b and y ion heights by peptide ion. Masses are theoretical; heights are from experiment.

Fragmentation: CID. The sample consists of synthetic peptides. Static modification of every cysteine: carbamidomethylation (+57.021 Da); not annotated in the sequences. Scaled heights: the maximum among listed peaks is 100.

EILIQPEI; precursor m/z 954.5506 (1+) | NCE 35
356.22[20] b_3+
358.20[16] y_3+
469.30[18] b_4+
486.26[11] y_4+
597.36[100] b_5+
599.34[4] y_5+
694.41[6] b_6+
712.42[5] y_6+
823.46[21] b_7+

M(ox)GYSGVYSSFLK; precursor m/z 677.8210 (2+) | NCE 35
205.06[3] b_2+
260.20[3] y_2+
368.13[31] b_3+
372.70[1] y_6++
407.27[4] y_3+
455.16[7] b_4+
494.30[11] y_4+
512.18[3] b_5+
575.79[5] y_10++
581.33[20] y_5+
604.30[2] y_11++
611.25[13] b_6+
744.39[58] y_6+
774.31[7] b_7+
843.46[15] y_7+
861.34[4] b_8+
900.48[44] y_8+
948.38[3] b_9+
987.51[100] y_9+
1095.45[2] b_10+
1150.58[11] y_10+
1207.60[6] y_11+
1208.53[9] b_11+

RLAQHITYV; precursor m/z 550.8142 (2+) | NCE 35
235.15[1] b_4++
281.15[25] y_2+
303.68[16] b_5++
341.23[1] b_3+
360.22[34] b_6++
382.20[10] y_3+
410.74[100] b_7++
469.29[43] b_4+
492.27[76] b_8++
495.28[4] y_4+
606.35[34] b_5+
632.34[7] y_5+
719.43[78] b_6+
820.48[31] b_7+

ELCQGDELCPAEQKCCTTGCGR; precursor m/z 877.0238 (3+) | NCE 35
403.16[2] b_3+
449.19[2] y_4+
550.24[8] y_5+
614.26[11] y_10++
651.29[2] y_6+
678.78[9] y_11++
703.27[2] b_6+
714.29[3] y_12++
762.82[100] y_13++
811.32[2] y_7+
832.31[2] b_7+
842.84[60] y_14++
899.38[24] y_15++
909.88[2] b_15++
945.40[4] b_8+
963.90[20] y_16++
971.35[4] y_8+
1021.41[17] y_17++
1040.42[2] b_17++
1049.92[61] y_18++
1105.43[21] b_9+
1113.95[25] y_19++
1193.97[11] y_20++

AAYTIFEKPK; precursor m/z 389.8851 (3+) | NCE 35
143.08[8] b_2+
324.69[3] y_5++
372.26[5] y_3+
381.23[4] y_6++
407.19[1] b_4+
431.76[11] y_7++
501.30[8] y_4+
513.29[100] y_8++
520.28[2] b_5+
548.81[10] y_9++
648.37[3] y_5+
761.46[1] y_6+